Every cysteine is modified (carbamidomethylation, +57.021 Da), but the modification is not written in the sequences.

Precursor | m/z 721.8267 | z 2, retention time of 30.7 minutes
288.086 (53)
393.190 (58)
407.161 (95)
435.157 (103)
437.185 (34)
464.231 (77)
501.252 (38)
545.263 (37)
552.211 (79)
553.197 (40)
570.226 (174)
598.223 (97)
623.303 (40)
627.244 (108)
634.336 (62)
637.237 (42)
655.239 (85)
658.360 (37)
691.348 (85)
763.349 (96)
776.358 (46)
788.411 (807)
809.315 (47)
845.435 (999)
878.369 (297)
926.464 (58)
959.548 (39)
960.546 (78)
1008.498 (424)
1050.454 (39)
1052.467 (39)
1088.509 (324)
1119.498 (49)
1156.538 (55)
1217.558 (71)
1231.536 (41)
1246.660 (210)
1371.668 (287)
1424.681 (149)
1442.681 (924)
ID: N(deam)GDFYGPGGIASMR
Probability: 95%
Lower-ranked matches: none found
Modified residues: deamidation on N1 | Error: +6.4 ppm | Cleavages seen: 7 of 13 | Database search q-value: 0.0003 | Order not fixed by the main ion series: N1-D3, P7-G8, G9-I10, S12-R14
Assignments: b3 (288.086); y3 (393.190); a4 (407.161); b4 (435.157); y4 (464.231); a5 (570.226); b5 (598.223); a6 (627.244); y6 (634.336); b6-H2O (637.237); b6 (655.239); y8 (788.411); b8 (809.315); y9 (845.435); y10 (1008.498); b11 (1050.454)

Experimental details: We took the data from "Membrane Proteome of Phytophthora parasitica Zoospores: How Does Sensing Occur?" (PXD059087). Sampled organism(s): Phytophthora nicotianae. Cleaved with trypsin. Data acquired on timsTOF Pro.